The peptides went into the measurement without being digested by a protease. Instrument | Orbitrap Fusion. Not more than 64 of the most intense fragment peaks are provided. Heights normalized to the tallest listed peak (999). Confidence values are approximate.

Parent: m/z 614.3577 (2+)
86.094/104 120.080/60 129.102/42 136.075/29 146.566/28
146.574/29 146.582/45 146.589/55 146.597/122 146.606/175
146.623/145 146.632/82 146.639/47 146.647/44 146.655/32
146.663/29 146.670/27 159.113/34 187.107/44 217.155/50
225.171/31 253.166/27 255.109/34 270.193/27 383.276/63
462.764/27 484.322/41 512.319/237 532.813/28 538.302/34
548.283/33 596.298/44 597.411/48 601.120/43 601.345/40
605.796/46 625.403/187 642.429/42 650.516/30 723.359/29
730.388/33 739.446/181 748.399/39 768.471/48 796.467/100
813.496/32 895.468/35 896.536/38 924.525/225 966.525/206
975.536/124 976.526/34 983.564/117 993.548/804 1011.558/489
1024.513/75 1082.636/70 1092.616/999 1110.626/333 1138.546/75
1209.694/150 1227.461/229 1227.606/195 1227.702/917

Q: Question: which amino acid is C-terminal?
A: The residue is valine (V).

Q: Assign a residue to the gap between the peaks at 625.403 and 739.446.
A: Taking the difference yields 114.043, in agreement with asparagine (N), residue mass 114.043.

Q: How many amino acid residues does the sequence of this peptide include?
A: Peptide length = 11 residues.

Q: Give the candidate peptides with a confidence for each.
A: RIIEINGQSVV
Match probability: 99%

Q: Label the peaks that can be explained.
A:
* 217.155 = y(2)
* 270.193 = b(2)
* 383.276 = b(3)
* 512.319 = b(4)
* 625.403 = b(5)
* 739.446 = b(6)
* 796.467 = b(7)
* 924.525 = b(8)
* 462.764 = b(8)^2
* 1011.558 = b(9)
* 1110.626 = b(10)
* 253.166 = b(2)-17
* 993.548 = b(9)-18
* 1092.616 = b(10)-18
* 484.322 = a(4)
* 597.411 = a(5)
* 768.471 = a(7)
* 896.536 = a(8)
* 983.564 = a(9)
* 1082.636 = a(10)
* 1227.702 = p
* 159.113 = internal SV-28
* 187.107 = internal SV
* 86.094 = immonium L/I

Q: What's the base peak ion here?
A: Ion b(10)-18 is the peak at m/z 1092.616: the first 10 residues (RIIEINGQSV), charge 1+ after loss of water.